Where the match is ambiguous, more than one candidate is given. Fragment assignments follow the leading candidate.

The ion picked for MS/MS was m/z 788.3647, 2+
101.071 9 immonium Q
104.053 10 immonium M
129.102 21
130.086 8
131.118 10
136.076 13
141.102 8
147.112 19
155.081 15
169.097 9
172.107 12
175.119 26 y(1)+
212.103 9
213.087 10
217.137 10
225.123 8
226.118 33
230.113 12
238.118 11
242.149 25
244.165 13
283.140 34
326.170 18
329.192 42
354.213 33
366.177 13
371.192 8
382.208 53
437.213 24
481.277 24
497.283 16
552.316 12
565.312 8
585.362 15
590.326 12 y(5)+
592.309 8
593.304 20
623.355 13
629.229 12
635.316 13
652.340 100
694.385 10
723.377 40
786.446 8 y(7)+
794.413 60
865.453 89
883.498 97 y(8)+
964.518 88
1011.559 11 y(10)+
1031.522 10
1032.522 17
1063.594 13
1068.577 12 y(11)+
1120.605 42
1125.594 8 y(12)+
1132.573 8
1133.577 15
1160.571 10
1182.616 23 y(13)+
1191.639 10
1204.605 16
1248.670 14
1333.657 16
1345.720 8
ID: DMM[Oxidation]GGGGAPPVSQSLR (prob. 75%); or DM[Oxidation]MGGGGAPPVSQSLR (prob. 20%)
Neutral mass: 1574.715 Da

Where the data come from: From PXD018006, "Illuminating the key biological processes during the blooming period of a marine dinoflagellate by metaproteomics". The specimen is from Prorocentrum donghaiense. Recorded for this sample: material: cells (field phytoplankton); setting: coastal sea, dinoflagellate bloom area; extract: tryptic peptides, high-pH reversed-phase fraction. Digestion was done with trypsin. Peptides were fragmented with HCD and the spectra were recorded on Q Exactive HF.